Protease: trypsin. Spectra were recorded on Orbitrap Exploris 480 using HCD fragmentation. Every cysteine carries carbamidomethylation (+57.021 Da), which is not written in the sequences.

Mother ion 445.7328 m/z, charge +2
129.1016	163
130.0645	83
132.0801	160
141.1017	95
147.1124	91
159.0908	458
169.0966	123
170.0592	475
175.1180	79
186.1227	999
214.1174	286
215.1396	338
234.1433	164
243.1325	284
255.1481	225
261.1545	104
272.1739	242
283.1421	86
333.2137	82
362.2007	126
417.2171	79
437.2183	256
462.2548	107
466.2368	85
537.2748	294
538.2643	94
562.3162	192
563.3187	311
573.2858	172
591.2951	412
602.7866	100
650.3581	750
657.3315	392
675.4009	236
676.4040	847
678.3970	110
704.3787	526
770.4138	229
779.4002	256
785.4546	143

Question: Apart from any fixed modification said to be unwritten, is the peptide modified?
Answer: No.

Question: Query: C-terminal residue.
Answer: It is lysine (K).

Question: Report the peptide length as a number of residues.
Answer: Length: 7 residues.

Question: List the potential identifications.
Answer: WLEEVSK, 0.99

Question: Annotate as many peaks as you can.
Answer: 147.1124 [y1]; 234.1433 [y2]; 333.2137 [y3]; 462.2548 [y4]; 591.2951 [y5]; 704.3787 [y6]; 657.3315 [b5]; 129.1016 [y1-H2O]; 573.2858 [y5-H2O]; 272.1739 [a2]; 437.2183 [prec-NH3(2+)]; 159.0908 [W immonium]